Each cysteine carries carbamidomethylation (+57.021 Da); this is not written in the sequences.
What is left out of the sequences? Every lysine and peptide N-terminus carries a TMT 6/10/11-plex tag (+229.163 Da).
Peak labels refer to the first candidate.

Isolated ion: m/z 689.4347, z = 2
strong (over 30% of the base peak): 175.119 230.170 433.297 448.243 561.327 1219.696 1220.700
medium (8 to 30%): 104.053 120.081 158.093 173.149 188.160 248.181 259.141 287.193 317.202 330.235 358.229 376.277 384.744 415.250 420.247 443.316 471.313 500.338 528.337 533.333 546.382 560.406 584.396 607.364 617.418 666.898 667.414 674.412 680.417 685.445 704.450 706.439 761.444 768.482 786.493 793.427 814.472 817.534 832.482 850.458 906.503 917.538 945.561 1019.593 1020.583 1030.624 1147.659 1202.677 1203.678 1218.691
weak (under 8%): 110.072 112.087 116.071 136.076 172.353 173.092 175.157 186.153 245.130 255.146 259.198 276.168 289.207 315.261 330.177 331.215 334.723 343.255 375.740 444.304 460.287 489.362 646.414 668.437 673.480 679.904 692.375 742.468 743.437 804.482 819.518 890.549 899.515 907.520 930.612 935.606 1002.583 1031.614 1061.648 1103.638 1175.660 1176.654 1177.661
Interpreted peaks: {"376.28": "y1 +K", "433.30": "y2 +G", "546.38": "y3 +I", "617.42": "y4 +A", "704.45": "y5 +S", "817.53": "y6 +L", "930.61": "y7 +L", "317.20": "b1 +S", "448.24": "b2 +M", "561.33": "b3 +L", "674.41": "b4 +L", "761.44": "b5 +S", "832.48": "b6 +A", "945.56": "b7 +I", "1002.58": "b8 +G", "743.44": "b5-H2O", "814.47": "b6-H2O", "289.21": "a1", "420.25": "a2", "533.33": "a3", "646.41": "a4", "804.48": "a6", "104.05": "imm(M)", "230.17": "whole tag"}
Proposed peptides:
* SMLLSAIGK - confident
Elemental formula: C56[13C]8H114N12[15N]2O16S
Calculated monoisotopic mass: 1376.8467 Da
Precursor error: +5.9 ppm
Matched intensity: 38%
Backbone bonds with an ion: 8 of 8
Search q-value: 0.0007
Protein match: ATP-binding cassette sub-family F member 2 (ABCF2, Q9UG63)

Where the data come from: Source organism: Homo sapiens. Conditions of this sample: run type: fraction series; material: synovial tissue; mixed groups: rheumatoid arthritis pools and osteoarthritis pools; extract: high pH reversed-phase peptide fraction. Enzymatic digestion was performed using trypsin. Which instrument and fragmentation? Q Exactive and HCD.